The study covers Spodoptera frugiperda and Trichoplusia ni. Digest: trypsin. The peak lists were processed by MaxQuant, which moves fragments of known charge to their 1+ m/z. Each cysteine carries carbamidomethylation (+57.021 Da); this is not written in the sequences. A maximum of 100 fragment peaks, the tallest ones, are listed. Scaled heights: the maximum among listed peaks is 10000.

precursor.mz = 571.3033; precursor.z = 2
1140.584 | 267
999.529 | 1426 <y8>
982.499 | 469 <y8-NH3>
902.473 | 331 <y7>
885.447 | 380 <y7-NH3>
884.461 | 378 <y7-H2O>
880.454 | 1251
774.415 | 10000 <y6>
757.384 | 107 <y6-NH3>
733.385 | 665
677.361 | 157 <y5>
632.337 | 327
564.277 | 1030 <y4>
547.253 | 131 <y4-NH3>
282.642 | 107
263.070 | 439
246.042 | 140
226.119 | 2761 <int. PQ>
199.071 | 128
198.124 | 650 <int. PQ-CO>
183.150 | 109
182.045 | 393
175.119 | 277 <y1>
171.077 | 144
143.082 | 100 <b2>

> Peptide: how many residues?
Number of residues: 10.

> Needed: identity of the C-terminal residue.
Arginine, written R.

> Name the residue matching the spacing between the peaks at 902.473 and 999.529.
Delta = 97.056; match: proline (P) (residue mass 97.053).

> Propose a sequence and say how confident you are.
{"AAPQPLPYER": 0.99}

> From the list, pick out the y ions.
y1, y4, y5, y6, y7 and y8.

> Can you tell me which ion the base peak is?
The peak at m/z 774.415 belongs to y6, i.e. the last 6 residues (PLPYER), charge 1+.